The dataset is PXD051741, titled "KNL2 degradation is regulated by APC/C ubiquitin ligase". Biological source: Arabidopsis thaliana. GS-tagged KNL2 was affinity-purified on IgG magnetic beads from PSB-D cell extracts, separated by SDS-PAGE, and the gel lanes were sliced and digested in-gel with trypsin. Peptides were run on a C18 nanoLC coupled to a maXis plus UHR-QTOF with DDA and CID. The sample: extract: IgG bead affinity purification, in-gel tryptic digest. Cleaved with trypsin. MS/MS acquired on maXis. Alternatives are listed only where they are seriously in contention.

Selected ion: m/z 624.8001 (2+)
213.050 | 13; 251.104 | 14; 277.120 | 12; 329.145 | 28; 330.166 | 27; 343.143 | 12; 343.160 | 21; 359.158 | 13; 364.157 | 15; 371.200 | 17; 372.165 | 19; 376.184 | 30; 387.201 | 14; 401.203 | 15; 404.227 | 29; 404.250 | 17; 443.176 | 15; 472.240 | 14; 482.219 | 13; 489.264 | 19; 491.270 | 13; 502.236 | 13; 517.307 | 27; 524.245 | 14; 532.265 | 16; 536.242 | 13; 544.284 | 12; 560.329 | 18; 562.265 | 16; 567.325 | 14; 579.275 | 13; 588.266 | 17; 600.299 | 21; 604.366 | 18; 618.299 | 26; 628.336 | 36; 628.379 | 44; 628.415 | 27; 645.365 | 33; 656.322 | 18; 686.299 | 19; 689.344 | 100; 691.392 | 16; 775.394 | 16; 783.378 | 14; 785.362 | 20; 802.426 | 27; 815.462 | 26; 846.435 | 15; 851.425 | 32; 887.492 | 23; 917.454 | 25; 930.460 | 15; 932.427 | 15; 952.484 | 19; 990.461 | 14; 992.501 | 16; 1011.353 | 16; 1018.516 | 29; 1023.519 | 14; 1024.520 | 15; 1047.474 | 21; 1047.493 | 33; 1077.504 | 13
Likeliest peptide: TETDIAEINDK (0.99)
Modified residues: none | Formula: C51H85N13O23 | Calculated monoisotopic mass: 1247.5881 Da | Error: -2.0 ppm | Share of listed intensity explained: 24% | Observed mass: 1247.586 Da | Specificity: one end was not made by the enzyme | Residues whose order the peaks leave open: T1-T3, A6-E7, N9-K11
Peak annotations:
330.166 → TDI internal
343.160 → IND internal
359.158 → y(3)-NH3
376.184 → y(3)
401.203 → TDIA internal
472.240 → y(4)-NH3
489.264 → y(4)
600.299 → y(5)-H2O
689.344 → y(6)
802.426 → y(7)
917.454 → y(8)